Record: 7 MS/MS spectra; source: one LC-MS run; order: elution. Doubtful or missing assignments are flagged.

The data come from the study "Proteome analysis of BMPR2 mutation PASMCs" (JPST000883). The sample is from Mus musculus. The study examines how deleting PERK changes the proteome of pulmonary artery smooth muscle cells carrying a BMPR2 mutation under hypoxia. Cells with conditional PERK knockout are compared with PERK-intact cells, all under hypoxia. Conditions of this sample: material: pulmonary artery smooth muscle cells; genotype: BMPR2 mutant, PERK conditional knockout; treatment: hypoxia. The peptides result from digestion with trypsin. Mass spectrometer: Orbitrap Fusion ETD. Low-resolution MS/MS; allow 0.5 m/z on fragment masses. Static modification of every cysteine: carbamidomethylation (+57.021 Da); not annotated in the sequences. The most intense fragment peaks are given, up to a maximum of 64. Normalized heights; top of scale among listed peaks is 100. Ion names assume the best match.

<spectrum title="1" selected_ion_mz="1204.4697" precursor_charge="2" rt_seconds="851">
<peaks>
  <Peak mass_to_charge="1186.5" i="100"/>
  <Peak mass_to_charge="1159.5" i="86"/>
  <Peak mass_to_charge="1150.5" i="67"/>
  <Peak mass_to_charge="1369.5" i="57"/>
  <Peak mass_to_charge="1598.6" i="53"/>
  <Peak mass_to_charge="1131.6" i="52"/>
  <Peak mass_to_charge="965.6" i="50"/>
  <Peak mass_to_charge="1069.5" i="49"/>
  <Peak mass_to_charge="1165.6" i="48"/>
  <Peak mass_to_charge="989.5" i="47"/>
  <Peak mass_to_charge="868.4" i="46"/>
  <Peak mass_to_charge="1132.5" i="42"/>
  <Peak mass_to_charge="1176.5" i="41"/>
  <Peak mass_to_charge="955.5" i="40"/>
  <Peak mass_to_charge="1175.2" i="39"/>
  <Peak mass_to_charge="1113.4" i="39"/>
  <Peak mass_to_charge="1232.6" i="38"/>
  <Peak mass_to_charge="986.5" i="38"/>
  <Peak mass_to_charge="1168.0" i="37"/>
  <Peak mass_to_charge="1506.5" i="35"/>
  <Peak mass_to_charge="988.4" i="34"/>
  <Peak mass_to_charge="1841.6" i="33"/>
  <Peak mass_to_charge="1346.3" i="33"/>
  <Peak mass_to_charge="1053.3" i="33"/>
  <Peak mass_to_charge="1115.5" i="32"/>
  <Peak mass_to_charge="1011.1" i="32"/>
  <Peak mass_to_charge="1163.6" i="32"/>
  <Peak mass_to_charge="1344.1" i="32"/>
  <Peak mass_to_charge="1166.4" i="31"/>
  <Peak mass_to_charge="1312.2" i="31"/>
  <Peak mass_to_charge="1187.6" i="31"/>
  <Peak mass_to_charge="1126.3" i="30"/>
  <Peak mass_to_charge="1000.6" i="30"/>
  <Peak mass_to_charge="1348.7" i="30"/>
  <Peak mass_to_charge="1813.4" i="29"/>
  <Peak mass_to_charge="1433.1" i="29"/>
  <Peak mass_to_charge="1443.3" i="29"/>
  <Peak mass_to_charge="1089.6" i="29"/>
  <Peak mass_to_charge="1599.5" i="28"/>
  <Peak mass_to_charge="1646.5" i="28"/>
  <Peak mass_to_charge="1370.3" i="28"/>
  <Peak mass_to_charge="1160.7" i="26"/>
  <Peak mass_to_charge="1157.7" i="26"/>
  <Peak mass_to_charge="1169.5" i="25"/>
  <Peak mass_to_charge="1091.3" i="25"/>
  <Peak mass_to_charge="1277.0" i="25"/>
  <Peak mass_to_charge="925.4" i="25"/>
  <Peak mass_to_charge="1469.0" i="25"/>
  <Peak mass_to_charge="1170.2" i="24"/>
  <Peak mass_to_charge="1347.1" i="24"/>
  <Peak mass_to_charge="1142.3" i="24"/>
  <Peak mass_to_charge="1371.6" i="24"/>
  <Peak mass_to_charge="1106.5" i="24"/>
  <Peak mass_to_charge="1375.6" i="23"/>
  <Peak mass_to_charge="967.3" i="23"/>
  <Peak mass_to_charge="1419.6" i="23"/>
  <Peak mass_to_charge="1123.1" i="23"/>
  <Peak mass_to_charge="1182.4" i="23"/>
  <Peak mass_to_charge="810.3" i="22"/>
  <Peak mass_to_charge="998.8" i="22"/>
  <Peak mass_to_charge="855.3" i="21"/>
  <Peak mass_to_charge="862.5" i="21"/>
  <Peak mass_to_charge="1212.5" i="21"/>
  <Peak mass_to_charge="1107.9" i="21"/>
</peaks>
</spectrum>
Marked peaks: 810.3 [y6], 925.4 [y7 +D], 1369.5 [y10 +FCH], 1506.5 [y11 +H], 955.5 [y15++], 1069.5 [y17++ +VE], 1126.3 [y18++ +N], 1186.5 [b11], 1598.6 [b14 +CHD], 1169.5 [b11-NH3], 1187.6 [b11 isotope], 1599.5 [b14 isotope]
Top hit: VGNVECGEGHFCHDNQTCCK
Confidence in the match: 99%

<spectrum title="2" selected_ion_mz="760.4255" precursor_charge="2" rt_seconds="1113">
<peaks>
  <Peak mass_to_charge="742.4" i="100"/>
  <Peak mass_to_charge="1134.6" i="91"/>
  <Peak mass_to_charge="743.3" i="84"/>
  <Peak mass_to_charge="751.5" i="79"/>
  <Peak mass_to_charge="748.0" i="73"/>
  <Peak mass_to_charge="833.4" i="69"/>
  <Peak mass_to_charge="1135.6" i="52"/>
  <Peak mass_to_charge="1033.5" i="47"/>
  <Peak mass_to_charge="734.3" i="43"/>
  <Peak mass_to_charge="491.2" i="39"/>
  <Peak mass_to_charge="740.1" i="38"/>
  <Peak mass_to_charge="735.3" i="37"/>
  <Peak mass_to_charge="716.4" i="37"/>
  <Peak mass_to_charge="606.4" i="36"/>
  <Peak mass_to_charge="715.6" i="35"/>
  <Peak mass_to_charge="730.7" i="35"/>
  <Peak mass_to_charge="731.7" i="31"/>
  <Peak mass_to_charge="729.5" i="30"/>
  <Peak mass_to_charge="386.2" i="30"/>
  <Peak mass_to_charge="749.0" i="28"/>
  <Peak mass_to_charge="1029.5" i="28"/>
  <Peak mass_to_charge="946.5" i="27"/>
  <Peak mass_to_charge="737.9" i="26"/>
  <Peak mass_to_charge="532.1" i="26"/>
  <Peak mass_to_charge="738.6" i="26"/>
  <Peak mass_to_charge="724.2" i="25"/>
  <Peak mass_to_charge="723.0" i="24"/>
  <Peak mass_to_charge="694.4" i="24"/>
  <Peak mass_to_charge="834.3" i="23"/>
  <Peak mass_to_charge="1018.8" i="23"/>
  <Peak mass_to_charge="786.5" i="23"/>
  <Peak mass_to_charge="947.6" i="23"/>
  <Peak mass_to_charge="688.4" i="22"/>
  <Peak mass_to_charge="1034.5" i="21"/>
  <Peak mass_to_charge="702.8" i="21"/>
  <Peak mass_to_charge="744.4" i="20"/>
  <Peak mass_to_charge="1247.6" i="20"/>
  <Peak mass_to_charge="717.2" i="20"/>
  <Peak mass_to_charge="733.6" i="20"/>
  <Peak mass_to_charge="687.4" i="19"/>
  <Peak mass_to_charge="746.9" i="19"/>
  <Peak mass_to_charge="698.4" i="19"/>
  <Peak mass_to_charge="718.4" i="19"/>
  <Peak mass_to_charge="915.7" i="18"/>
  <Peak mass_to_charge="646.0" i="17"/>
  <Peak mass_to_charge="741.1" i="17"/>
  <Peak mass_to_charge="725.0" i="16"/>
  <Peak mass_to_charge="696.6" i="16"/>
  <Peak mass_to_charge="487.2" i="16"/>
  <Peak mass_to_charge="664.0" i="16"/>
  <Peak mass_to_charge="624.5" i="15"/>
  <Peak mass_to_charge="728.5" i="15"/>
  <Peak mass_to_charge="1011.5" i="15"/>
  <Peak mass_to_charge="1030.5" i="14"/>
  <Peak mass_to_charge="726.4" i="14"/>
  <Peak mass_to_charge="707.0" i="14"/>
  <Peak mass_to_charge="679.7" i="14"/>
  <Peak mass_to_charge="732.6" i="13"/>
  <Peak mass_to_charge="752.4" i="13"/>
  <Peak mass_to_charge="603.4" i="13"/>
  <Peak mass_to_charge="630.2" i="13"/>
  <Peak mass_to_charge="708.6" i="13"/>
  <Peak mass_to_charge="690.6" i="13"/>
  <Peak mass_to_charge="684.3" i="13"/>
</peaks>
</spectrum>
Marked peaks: 491.2 [y5], 606.4 [y6 +D], 734.3 [y7 +K], 833.4 [y8 +V], 946.5 [y9 +I], 1033.5 [y10 +S], 1134.6 [y11 +T], 1247.6 [y12 +I], 624.5 [y12++], 688.4 [y13++ +K], 386.2 [b4], 487.2 [b5 +T], 687.4 [b7 +SI], 786.5 [b8 +V], 1029.5 [b10 +KD], 1011.5 [b10-H2O], 751.5 [prec-H2O++], 834.3 [y8 isotope], 1030.5 [b10 isotope], 1034.5 [y10 isotope], 1135.6 [y11 isotope]
Top hit: SGKITSIVKDSSAAR
Confidence in the match: 99%

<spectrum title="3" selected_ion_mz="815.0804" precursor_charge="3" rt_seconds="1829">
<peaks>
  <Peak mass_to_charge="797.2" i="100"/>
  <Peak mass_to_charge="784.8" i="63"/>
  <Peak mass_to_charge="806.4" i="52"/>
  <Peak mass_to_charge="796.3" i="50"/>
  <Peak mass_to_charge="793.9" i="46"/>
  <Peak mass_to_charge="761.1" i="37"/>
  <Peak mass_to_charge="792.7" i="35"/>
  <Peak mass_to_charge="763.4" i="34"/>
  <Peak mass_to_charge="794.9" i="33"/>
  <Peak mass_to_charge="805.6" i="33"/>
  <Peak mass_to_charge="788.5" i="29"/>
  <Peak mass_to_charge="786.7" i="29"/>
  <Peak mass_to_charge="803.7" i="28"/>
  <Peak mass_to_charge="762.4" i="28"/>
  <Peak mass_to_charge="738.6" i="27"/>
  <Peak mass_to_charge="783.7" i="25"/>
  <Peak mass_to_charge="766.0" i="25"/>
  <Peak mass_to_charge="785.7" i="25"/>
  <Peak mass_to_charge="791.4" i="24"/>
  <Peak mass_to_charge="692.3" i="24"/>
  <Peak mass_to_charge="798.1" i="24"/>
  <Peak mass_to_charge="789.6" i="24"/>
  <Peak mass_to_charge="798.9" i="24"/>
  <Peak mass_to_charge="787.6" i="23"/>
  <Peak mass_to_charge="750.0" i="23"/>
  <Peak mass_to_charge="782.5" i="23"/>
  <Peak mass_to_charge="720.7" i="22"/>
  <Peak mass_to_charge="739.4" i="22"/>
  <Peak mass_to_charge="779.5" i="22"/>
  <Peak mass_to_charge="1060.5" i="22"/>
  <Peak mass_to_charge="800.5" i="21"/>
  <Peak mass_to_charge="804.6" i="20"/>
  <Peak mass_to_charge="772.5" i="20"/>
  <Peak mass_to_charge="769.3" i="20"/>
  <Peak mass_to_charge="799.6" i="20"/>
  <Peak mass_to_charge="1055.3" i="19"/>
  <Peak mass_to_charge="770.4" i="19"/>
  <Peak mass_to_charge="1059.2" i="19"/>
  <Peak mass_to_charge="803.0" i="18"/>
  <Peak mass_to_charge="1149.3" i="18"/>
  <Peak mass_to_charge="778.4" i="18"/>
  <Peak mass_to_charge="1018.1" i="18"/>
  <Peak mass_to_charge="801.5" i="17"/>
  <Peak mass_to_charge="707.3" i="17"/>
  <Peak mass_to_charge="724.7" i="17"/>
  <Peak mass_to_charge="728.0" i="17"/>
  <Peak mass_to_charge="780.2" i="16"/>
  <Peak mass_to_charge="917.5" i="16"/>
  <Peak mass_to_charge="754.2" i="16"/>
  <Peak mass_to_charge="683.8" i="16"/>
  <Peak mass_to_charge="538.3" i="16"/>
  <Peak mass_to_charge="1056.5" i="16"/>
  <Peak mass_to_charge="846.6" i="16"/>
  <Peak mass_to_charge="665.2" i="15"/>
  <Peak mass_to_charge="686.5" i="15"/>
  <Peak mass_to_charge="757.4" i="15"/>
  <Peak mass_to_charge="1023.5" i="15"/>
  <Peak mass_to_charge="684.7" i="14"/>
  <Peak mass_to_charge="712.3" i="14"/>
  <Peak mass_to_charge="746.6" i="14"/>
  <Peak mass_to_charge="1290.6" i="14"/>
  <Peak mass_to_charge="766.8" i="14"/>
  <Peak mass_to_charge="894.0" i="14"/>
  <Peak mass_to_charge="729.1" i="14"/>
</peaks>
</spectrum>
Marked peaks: 1060.5 [y9], 1290.6 [y11 +DD], 778.4 [b7], 692.3 [b12++], 1149.3 [b20++ or y20-H2O++]
Top hit: QGRPIILCSKDDTESSKFAYK
Confidence in the match: 90%

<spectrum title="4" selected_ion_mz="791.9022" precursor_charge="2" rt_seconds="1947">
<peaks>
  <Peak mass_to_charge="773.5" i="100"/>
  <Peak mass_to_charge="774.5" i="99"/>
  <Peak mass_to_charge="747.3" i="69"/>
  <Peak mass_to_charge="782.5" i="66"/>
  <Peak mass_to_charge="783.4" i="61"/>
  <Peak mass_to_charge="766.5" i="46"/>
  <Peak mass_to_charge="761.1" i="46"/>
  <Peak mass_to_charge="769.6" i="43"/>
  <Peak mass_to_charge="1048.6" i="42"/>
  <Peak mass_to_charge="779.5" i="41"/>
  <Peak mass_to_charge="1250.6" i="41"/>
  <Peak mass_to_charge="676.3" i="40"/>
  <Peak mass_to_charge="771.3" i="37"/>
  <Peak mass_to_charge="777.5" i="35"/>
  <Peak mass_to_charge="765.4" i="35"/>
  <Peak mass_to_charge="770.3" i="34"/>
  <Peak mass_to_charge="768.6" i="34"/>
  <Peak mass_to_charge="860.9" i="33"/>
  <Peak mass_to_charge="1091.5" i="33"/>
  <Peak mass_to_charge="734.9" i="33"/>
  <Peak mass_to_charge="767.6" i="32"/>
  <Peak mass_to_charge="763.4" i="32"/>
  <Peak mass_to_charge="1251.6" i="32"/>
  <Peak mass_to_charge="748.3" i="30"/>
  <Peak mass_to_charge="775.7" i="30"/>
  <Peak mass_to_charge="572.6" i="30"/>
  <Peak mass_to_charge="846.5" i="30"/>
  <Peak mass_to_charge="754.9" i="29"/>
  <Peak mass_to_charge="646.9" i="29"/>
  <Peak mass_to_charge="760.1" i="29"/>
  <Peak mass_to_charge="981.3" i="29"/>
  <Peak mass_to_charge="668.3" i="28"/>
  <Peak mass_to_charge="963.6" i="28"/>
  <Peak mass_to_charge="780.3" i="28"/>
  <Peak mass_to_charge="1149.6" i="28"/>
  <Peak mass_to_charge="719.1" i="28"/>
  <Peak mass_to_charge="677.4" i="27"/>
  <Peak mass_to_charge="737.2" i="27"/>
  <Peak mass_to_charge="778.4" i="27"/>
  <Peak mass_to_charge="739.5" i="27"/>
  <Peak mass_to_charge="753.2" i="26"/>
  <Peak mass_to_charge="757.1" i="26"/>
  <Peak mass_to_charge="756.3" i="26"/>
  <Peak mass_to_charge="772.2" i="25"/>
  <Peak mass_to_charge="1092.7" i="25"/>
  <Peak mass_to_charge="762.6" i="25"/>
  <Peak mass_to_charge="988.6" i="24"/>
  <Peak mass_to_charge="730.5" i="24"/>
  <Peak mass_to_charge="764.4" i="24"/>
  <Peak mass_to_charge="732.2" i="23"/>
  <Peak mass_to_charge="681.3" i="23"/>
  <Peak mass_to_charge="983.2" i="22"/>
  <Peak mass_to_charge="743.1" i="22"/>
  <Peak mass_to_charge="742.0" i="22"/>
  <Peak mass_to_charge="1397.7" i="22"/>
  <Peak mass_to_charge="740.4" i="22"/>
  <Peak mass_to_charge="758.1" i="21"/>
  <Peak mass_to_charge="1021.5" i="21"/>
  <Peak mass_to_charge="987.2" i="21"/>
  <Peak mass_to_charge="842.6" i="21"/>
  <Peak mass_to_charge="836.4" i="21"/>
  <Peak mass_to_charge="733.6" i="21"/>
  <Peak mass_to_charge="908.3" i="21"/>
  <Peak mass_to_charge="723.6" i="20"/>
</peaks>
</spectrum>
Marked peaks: 676.3 [y6], 747.3 [y7 +A], 846.5 [y8 +V], 1048.6 [y10 +SD], 1149.6 [y11 +T], 1250.6 [y12 +T], 1397.7 [y13 +F], 763.4 [y14++ +K], 737.2 [b7], 836.4 [b8 +V], 1091.5 [b11 +AAI], 782.5 [prec-H2O++], 748.3 [y7 isotope], 1092.7 [b11 isotope], 1251.6 [y12 isotope]
Top hit: GKFTTSDVAAIETDK
Confidence in the match: 99%

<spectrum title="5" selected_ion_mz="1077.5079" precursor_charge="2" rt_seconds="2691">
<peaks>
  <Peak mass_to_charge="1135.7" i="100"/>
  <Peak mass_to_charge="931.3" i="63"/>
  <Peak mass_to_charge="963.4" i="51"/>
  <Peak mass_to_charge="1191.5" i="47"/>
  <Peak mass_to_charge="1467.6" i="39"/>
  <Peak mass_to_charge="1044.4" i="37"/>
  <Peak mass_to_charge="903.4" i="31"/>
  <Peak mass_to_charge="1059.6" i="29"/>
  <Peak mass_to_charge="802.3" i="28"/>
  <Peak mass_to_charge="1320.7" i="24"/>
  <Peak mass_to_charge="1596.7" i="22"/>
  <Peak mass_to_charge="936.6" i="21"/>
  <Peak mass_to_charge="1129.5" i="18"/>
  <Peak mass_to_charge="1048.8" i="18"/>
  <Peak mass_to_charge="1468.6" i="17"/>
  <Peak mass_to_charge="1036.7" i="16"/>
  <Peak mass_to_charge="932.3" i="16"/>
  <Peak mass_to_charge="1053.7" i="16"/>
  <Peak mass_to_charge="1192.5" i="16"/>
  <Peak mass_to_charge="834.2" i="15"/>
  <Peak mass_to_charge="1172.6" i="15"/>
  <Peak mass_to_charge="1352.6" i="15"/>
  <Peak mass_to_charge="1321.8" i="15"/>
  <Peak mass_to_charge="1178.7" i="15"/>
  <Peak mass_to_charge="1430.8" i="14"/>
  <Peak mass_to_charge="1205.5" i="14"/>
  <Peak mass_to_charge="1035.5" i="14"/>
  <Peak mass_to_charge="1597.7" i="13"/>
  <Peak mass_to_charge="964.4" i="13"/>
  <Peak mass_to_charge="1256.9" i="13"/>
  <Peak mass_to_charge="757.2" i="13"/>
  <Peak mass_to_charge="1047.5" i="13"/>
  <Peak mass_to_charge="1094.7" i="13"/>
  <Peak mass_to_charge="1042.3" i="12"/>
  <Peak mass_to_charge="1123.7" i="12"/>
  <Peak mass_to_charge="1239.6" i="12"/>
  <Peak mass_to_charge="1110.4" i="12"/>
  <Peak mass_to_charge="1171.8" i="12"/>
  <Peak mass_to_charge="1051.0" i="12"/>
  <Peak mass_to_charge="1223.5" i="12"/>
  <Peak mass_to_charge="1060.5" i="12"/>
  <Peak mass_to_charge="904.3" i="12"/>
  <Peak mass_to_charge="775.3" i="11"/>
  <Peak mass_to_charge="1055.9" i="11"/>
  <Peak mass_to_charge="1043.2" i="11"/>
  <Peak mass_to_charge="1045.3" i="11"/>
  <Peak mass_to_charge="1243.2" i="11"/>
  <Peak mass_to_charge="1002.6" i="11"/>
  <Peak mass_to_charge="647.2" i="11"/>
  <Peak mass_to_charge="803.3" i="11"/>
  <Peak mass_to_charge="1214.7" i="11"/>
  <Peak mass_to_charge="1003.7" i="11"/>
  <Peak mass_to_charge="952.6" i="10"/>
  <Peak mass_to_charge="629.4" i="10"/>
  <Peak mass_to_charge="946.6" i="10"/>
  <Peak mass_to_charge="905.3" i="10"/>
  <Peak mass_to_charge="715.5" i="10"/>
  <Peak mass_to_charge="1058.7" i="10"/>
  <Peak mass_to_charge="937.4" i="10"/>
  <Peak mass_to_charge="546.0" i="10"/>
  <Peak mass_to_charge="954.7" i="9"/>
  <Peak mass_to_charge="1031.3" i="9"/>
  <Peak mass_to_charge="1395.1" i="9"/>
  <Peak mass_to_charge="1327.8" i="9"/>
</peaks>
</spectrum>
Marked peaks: 802.3 [y7], 931.3 [y8 +E], 1044.4 [y9 +I], 1191.5 [y10 +F], 1320.7 [y11 +E], 1467.6 [y12 +F], 1596.7 [y13 +E], 834.2 [b7], 1110.4 [b9 +EF], 1223.5 [b10 +I], 1352.6 [b11 +E], 1205.5 [b10-H2O], 963.4 [b8 or y16++], 803.3 [y7 isotope], 932.3 [y8 isotope], 1045.3 [y9 isotope], 1192.5 [y10 isotope], 1321.8 [y11 isotope], 1468.6 [y12 isotope], 1597.7 [y13 isotope]
Top hit: IDNSKEFEFIESQTSSHR
Confidence in the match: 90%

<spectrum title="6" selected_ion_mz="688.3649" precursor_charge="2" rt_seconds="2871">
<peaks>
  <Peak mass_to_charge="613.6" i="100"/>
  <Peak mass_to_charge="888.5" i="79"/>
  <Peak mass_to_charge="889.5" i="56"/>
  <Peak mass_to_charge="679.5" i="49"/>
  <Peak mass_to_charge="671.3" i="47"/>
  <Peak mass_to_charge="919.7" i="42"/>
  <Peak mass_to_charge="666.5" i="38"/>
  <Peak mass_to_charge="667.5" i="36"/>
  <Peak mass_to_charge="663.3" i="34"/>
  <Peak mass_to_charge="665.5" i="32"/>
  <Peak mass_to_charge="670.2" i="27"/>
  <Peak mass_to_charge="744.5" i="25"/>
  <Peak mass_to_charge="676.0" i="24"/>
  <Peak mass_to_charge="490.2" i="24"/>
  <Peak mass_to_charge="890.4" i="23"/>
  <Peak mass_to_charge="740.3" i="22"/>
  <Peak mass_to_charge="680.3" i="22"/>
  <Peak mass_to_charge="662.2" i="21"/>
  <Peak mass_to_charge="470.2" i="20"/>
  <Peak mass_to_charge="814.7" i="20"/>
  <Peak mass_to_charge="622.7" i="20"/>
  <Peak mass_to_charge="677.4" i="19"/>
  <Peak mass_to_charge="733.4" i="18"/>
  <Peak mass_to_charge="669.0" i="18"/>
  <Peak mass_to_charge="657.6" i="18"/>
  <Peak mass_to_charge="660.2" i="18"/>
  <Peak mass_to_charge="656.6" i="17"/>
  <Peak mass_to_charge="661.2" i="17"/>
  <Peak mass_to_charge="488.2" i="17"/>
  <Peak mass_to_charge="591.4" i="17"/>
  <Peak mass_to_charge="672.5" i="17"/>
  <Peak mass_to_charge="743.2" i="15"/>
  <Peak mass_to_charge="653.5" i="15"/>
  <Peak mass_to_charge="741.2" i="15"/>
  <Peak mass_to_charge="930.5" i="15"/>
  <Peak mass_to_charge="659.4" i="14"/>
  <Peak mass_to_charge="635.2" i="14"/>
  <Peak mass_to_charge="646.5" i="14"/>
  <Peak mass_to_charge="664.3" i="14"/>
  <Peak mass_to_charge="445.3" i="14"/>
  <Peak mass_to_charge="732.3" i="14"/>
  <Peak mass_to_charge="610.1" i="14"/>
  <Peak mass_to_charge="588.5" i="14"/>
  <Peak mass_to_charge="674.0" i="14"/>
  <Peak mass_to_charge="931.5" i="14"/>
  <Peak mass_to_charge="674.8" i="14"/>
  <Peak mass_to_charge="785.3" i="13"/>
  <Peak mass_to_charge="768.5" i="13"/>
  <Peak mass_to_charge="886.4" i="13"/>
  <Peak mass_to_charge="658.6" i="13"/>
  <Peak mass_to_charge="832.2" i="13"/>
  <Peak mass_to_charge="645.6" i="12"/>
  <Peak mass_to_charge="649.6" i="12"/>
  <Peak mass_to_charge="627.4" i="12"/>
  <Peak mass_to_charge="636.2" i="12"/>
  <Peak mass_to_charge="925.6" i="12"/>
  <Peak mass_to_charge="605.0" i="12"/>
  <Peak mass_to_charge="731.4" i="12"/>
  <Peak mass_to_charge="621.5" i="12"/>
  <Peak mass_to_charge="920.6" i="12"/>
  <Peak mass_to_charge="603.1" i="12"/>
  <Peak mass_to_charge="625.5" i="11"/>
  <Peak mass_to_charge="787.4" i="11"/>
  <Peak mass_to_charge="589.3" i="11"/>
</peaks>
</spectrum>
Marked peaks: 490.2 [y4], 591.4 [y5 +T], 888.5 [y8 +PSL], 488.2 [b5], 785.3 [b8 +PSL], 886.4 [b9 +T], 470.2 [b5-H2O], 679.5 [prec-H2O++], 889.5 [y8 isotope]
Top hit: SLGTEPSLTPAFR
Confidence in the match: 90%

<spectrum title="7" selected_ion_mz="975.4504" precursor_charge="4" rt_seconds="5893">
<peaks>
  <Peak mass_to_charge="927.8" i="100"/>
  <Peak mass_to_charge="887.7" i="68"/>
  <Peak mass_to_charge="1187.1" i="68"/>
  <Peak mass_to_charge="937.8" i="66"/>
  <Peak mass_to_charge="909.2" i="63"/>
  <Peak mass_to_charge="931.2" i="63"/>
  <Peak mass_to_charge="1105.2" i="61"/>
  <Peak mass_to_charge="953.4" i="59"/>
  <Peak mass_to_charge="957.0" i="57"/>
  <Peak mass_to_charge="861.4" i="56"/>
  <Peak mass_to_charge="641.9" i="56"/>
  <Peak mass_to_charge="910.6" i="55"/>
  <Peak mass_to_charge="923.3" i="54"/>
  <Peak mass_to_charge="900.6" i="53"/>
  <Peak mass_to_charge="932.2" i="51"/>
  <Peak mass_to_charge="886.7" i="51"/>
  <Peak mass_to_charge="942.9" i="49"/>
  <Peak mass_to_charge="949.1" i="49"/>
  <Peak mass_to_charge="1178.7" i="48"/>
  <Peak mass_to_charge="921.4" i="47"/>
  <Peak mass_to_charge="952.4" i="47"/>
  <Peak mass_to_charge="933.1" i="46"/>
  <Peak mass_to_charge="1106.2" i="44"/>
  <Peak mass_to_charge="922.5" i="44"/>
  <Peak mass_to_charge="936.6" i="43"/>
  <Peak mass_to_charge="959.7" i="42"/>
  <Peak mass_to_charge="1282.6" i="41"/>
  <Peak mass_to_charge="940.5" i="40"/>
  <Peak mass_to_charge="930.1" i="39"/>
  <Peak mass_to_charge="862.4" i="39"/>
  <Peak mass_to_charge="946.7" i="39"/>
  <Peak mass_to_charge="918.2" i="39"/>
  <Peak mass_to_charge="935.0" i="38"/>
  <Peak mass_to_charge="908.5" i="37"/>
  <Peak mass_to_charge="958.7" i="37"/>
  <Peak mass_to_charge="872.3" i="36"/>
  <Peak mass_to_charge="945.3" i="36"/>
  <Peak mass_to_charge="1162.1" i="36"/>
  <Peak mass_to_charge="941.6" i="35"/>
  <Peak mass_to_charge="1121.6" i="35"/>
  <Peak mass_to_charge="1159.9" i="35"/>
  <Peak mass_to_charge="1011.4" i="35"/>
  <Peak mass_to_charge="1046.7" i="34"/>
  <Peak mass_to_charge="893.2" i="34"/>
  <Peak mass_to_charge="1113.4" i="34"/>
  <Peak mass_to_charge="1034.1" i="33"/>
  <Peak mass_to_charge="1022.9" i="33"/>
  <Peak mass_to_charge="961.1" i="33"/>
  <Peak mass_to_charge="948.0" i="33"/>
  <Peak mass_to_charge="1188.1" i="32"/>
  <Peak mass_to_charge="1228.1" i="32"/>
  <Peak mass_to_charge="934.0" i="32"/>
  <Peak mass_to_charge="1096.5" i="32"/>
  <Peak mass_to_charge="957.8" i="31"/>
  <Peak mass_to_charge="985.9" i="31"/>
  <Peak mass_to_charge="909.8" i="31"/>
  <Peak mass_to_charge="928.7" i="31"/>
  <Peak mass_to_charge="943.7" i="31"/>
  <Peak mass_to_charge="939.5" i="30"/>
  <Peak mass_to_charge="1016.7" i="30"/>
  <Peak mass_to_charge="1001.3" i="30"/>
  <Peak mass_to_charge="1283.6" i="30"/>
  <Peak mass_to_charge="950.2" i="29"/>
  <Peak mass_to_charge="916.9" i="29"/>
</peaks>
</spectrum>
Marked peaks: 1282.6 [y11], 1105.2 [y20++], 1283.6 [y11 isotope]
Top hit: [Acetyl]-SSSFELSVQDLNDLLSDGSGCYSLPSQPCNEVVPR
Confidence in the match: 60%